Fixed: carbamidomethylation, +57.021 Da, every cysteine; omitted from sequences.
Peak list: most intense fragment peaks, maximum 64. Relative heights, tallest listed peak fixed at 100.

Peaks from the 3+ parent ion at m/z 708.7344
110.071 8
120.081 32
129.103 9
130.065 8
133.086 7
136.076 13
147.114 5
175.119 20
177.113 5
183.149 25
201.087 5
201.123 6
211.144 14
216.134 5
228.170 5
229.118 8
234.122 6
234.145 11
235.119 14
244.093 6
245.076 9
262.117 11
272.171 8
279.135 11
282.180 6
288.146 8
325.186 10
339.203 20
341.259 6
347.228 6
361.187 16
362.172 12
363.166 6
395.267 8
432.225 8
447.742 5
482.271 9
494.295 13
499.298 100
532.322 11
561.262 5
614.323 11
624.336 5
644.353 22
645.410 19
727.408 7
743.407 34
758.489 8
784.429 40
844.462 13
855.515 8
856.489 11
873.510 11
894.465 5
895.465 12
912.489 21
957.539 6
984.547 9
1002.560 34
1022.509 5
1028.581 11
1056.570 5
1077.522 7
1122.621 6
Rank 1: HPALLILDEPLQGLDPLNR - 0.99
Elemental formula: C96H158N26O28
Monoisotopic mass: 2123.1739 Da
Error: +3.5 ppm
Explained intensity: 60%
Cleavages seen: 12 of 18
Order taken from the database: H1-P2, A3-L5, P10-L11, P16-N18
Fragment annotation:
175.119	y1
499.298	y4
614.323	y5
727.408	y6
784.429	y7
912.489	y8
1122.621	y10
235.119	b2
532.322	b5
645.410	b6
758.489	b7
873.510	b8
1002.560	b9
482.271	y4-NH3
895.465	y8-NH3
447.742	y8-H2O(2+)
844.462	y15-H2O(2+)
288.146	b3-H2O
855.515	b8-H2O
984.547	b9-H2O
183.149	internal-PL-CO
201.123	internal-LD-CO
211.144	internal-PL
229.118	internal-LD
245.076	internal-DE
282.180	internal-PAL
325.186	internal-PLN
339.203	internal-PLQ
395.267	internal-PALL
624.336	internal-PLQGLD
110.071	H immonium

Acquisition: The protease here was trypsin. Instrument and fragmentation method: Q Exactive, HCD.